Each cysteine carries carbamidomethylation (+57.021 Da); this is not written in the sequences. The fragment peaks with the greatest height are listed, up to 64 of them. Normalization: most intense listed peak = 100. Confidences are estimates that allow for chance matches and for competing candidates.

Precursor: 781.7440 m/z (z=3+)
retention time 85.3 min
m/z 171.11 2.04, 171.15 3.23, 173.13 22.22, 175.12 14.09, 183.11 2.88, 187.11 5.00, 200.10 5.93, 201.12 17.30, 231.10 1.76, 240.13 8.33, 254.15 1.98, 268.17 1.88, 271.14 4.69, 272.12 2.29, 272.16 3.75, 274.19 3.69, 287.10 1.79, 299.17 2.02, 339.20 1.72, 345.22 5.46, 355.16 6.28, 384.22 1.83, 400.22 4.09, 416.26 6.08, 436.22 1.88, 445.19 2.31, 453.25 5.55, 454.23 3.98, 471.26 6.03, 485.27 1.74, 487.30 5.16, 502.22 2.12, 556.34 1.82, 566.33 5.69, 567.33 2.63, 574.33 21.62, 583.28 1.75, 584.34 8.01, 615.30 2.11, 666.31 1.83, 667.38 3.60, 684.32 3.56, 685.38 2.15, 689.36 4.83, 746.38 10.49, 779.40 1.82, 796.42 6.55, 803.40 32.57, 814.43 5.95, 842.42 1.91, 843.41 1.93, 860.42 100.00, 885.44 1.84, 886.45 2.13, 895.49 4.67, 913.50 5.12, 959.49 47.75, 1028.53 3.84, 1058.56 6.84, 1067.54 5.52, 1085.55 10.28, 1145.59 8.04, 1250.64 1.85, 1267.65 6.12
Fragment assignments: 175.12: y1+; 274.19: y2+; 345.22: y3+; 416.26: y4+; 487.30: y5+; 574.33: y6+; 689.36: y7+; 746.38: y8+; 803.40: y9+; 860.42: y10+; 959.49: y11+; 1058.56: y12+; 1145.59: y13+; 201.12: b2+; 272.16: b3+; 400.22: b4+; 471.26: b5+; 584.34: b6+; 685.38: b7+; 814.43: b8+; 913.50: b9+; 1028.53: b10+; 1085.55: b11+; 842.42: y10-H2O+; 183.11: b2-H2O+; 254.15: b3-H2O+; 453.25: b5-H2O+; 454.23: b5-NH3+; 566.33: b6-H2O+; 667.38: b7-H2O+; 796.42: b8-H2O+; 895.49: b9-H2O+; 1067.54: b11-H2O+; 1267.65: b13-H2O+; 173.13: a2+; 556.34: a6+; 171.11: internal-VA; 187.11: internal-SV; 200.10: internal-AQ; 231.10: internal-TE; 271.14: internal-AQA; 272.12: internal-VDG; 287.10: internal-GGGD; 299.17: internal-VAQ; 384.22: internal-AQAL; 445.19: internal-TEVD; 843.41: y10-H2O+ M+1
Sequences that fit: {"TVAQALTEVDGLSVVGGGDSAAAVR": 0.99}
Modified residues: none
Formula: C98H167N29O37
Mass error: +1.0 ppm
Backbone bonds with an ion: 23 of 24
Precursor neutral mass: 2342.210 Da
Order not fixed by the main ion series: T1-V2

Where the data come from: Sample origin: Microbacterium sp. Proteins were subjected to digestion with trypsin. Instrument of acquisition: Q Exactive HF.